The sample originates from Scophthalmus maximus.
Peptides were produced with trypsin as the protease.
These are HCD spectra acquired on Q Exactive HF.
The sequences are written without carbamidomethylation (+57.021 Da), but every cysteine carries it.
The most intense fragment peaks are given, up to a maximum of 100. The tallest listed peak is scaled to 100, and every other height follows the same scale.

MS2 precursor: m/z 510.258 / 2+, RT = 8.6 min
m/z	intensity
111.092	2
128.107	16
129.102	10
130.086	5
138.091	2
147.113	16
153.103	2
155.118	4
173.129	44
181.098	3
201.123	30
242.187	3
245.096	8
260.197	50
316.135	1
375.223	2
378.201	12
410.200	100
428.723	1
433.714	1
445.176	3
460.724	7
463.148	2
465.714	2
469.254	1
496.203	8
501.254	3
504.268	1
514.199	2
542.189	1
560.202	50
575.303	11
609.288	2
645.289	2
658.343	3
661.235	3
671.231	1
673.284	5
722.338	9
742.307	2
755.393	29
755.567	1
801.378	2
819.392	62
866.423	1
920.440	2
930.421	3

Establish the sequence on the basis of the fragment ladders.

A precursor at m/z 510.258 with charge 2+ means a neutral mass of 1018.501 Da.

y ions in order from the C-terminus, measured from water plus a proton (19.018):
y1 147.113: +128.095 = K
y2 260.197: +113.084 = L/I
y3 375.223: +115.026 = D
y4 504.268: +129.045 = E
y5 575.303: +71.035 = A
y6 722.338: +147.035 = M(+15.99)
y7 819.392: +97.054 = P
y8 920.440: +101.048 = T
Final y -> MH+: 99.07 = V

Reading from the N-terminal end, the b series starts at a proton (1.007):
b2 201.123: +200.116 = a gap consistent with L/I + S, or T + V
b? 645.289: +444.166 = a stretch of undetermined residues
Delta mass, final b ion to full peptide (MH+ minus water): 356.21 = a stretch of undetermined residues

VTPM(ox)AEDIK, calculated mass 1018.500 Da, is the peptide that was matched. Telling L from I takes more than these masses.

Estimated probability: 99%
Annotated peaks: y1-H2O (129.102) | y1-NH3 (130.086) | y1 (147.113) | a2 (173.129) | b2 (201.123) | y2-H2O (242.187) | internal PM(ox) (245.096) | y2 (260.197) | internal PM(ox)A (316.135) | y3 (375.223) | y7-CH4SO++ (378.201) | y7++ (410.200) | y8-CH4SO++ (428.723) | internal PM(ox)AE (445.176) | y8++ (460.724) | internal M(ox)AED (463.148) | prec-H2O++ (501.254) | y4 (504.268) | internal PM(ox)AED (560.202) | y5 (575.303) | b6 (645.289) | y6-CH4SO (658.343) | internal PM(ox)AEDI (673.284) | y6 (722.338) | b7-H2O (742.307) | y7-CH4SO (755.393) | y7-H2O (801.378) | y7 (819.392) | y8 (920.440)